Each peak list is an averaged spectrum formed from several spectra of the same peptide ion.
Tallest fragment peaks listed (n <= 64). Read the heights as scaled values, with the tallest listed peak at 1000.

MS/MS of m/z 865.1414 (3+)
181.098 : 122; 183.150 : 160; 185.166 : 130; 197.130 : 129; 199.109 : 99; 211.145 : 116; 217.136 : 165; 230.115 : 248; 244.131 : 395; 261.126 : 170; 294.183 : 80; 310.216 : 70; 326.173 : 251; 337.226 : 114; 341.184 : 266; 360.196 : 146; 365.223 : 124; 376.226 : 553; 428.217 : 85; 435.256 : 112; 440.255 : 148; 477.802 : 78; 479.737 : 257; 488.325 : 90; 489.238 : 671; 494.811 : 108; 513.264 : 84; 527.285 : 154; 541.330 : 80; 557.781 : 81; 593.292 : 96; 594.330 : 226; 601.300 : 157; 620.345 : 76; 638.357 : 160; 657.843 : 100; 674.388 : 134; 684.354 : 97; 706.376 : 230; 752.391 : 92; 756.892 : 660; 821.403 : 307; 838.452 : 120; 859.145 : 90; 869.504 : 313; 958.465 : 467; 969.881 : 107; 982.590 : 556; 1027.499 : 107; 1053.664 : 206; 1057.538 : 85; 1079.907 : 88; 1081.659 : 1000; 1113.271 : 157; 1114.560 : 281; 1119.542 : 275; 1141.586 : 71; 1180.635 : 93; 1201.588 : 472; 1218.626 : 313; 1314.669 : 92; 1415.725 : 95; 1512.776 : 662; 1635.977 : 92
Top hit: WNRVISLLVPTISGVHDLTETSR - 99%
Formula: C115H189N33O35
Organism: Escherichia coli
Order not fixed by the main ion series: W1-L7, T19-R23
Peak identities:
* 1081.659 = b9
* 1512.776 = y14
* 756.892 = y14²⁺
* 982.590 = b8
* 1201.588 = y11
* 958.465 = y8
* 244.131 = int SGV
* 869.504 = b7
* 821.403 = y7
* 1114.560 = y10
* 479.737 = y8²⁺
* 706.376 = y6
* 1053.664 = a9
* 601.300 = y11²⁺
* 197.130 = int VP
* 181.098 = int PT-H2O
* 435.256 = b7²⁺
* 657.843 = y12²⁺
* 199.109 = int PT
* 593.292 = y5
* 1415.725 = y13
* 1314.669 = y12
* 1635.977 = b15
* 859.145 = p-H2O³⁺
* 1057.538 = y9
* 557.781 = y10²⁺
* 541.330 = b9²⁺
* 310.216 = int LVP

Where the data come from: The sample under study is from Escherichia coli. Acquired with HCD fragmentation.